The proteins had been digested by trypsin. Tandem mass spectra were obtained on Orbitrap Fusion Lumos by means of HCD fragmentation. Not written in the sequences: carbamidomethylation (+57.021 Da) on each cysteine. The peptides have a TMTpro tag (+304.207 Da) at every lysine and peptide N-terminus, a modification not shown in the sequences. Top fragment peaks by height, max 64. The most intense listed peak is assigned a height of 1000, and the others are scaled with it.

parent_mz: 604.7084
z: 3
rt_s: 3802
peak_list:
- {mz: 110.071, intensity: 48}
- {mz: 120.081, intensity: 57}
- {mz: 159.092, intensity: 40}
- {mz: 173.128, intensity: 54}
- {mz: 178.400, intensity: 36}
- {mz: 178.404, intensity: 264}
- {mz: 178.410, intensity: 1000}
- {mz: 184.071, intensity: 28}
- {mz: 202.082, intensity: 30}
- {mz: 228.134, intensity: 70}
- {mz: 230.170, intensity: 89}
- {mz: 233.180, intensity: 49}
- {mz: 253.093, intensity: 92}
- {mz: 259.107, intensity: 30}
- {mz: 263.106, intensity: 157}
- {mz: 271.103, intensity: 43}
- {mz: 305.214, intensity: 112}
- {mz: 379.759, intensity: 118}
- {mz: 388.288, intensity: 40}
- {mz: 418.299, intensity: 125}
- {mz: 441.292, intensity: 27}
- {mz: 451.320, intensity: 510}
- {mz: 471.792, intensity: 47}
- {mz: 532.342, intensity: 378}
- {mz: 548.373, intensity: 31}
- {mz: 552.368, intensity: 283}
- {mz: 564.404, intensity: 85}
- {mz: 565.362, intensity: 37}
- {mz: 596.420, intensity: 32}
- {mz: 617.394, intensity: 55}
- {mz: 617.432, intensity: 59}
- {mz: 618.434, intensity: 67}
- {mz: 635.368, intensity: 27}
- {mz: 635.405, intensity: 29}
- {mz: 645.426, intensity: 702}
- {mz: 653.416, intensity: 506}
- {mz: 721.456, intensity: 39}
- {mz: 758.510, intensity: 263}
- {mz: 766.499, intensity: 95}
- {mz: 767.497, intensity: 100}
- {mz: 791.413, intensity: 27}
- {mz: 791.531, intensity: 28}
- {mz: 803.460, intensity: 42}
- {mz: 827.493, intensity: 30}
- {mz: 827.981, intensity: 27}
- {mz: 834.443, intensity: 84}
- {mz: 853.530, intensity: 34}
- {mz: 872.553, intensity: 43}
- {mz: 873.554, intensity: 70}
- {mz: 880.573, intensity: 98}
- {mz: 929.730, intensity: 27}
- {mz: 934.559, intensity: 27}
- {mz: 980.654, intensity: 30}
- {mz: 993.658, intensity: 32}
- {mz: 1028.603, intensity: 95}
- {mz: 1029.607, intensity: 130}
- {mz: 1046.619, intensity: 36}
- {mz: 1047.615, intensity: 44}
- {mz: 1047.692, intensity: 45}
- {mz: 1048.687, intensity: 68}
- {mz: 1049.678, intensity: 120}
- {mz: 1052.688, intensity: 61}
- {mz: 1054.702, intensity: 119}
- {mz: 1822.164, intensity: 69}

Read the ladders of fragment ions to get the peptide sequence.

The neutral mass of the precursor (m/z 604.7084, 3+) is 1811.103 Da.

Series: y; read from: C-terminus; start: water plus a proton (19.018):
y1 451.320: +432.302 = K(+304.21)
y2 552.368: +101.048 = T
y3 653.416: +101.048 = T
y4 766.499: +113.083 = L/I
y5 853.530: +87.031 = S
From the final y ion to the whole peptide (MH+): 958.58 = an unassigned stretch

We read the b series from the N-terminus, starting from a proton (1.007):
b1 418.299: +417.292 = L/I with the terminal +304.21
b2 532.342: +114.043 = N
b3 645.426: +113.084 = L/I
b4 758.510: +113.084 = L/I
b5 872.553: +114.043 = N
b7 1046.619: +174.066 = maybe S + S

From b 872.553, y 853.530 and the neutral mass: 87.03 = S

Matched peptide: LNIINSSITTK. Calculated mass: 1811.101 Da. Note that the steps do not separate L from I.

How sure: confident, 99%
Matched peaks: [(184.071, "internal NS-H2O"), (202.082, "internal NS"), (228.134, "internal NI"), (305.214, "whole tag"), (418.299, "b1"), (451.320, "y1"), (532.342, "b2"), (552.368, "y2"), (617.432, "a3"), (635.405, "y3-H2O"), (645.426, "b3"), (653.416, "y3"), (758.510, "b4"), (766.499, "y4"), (853.530, "y5"), (872.553, "b5"), (1028.603, "b7-H2O"), (1046.619, "b7"), (1047.615, "b7 iso1")]